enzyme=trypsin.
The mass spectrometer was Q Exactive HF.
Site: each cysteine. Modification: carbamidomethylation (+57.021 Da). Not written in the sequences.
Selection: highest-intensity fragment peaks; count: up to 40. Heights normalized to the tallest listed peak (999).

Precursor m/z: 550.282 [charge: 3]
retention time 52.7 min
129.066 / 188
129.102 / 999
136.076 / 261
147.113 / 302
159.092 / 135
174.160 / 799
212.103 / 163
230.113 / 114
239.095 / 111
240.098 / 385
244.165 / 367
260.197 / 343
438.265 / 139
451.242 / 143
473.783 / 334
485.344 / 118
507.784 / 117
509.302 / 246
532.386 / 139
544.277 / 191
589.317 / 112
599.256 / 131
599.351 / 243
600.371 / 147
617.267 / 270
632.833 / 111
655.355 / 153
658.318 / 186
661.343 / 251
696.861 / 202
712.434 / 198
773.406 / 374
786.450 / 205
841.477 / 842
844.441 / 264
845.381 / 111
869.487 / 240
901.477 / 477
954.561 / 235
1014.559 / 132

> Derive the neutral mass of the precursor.
It comes to 1647.824 Da, via (m/z − 1.00728) × 3.

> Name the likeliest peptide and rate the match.
1. QQAGSYIDWDKLPK	99%

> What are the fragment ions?
129.102 y1-H2O | 901.477 y7 | 240.098 b2-NH3 | 244.165 y2 | 147.113 y1 | 617.267 b6-H2O | 136.076 Imm-Y | 661.343 y11^2 | 786.450 y6 | 696.861 y12^2 | 544.277 parent-H2O^3 | 600.371 y5 | 451.242 y7^2 | 159.092 Imm-W | 1014.559 y8 | 485.344 y4 | 507.784 y8^2 | 589.317 y9^2 | 632.833 y10^2 | 845.381 b8-H2O

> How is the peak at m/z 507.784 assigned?
m/z 507.784: y8^2, the last 8 residues (IDWDKLPK), charge 2+.

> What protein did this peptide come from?
Fructose permease IID component (LPJSA22_00590, A0A151G8Y6, Lactiplantibacillus plantarum), residues 221 to 234.